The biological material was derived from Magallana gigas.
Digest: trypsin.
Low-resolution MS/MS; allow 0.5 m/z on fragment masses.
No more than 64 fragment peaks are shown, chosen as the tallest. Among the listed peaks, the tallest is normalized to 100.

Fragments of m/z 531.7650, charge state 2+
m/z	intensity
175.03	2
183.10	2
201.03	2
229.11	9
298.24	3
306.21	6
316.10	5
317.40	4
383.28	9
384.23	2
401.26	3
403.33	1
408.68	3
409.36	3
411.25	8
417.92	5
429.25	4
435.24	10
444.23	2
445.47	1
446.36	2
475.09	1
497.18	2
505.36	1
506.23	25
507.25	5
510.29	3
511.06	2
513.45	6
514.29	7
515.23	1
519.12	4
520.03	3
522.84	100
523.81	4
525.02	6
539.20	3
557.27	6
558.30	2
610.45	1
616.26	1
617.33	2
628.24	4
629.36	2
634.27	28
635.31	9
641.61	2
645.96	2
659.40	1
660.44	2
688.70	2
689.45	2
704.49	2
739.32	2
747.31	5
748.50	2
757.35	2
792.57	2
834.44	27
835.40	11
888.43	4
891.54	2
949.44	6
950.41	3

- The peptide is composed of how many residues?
  The peptide has 9 residues.

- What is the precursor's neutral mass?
  M = (m/z − 1.00728) × 2 = 1061.515 Da.

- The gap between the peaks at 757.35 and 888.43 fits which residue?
  gap=131.08; residue=methionine (M); residue mass=131.04

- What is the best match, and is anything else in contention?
  IDSLQAEMR, 99%

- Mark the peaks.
  m/z 175.03: y1
m/z 201.03: a2
m/z 229.11: b2
m/z 298.24: b3-H2O
m/z 306.21: y2
m/z 316.10: b3
m/z 401.26: a4
m/z 411.25: b4-H2O
m/z 429.25: b4
m/z 435.24: y3
m/z 506.23: y4
m/z 507.25: y4 M+1
m/z 522.84: p-H2O(2+)
m/z 539.20: b5-H2O
m/z 557.27: b5
m/z 558.30: b5 M+1
m/z 628.24: b6
m/z 629.36: b6 M+1
m/z 634.27: y5
m/z 635.31: y5 M+1
m/z 747.31: y6
m/z 748.50: y6 M+1
m/z 757.35: b7
m/z 834.44: y7
m/z 835.40: y7 M+1
m/z 888.43: b8
m/z 949.44: y8
m/z 950.41: y8 M+1

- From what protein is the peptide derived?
  Formin-binding protein 1-like protein (A0A8W8KZG0), residues 412 to 420; number of other genes with the same peptide: 1.

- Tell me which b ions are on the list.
  b2, b3, b4, b5, b6, b7 and b8.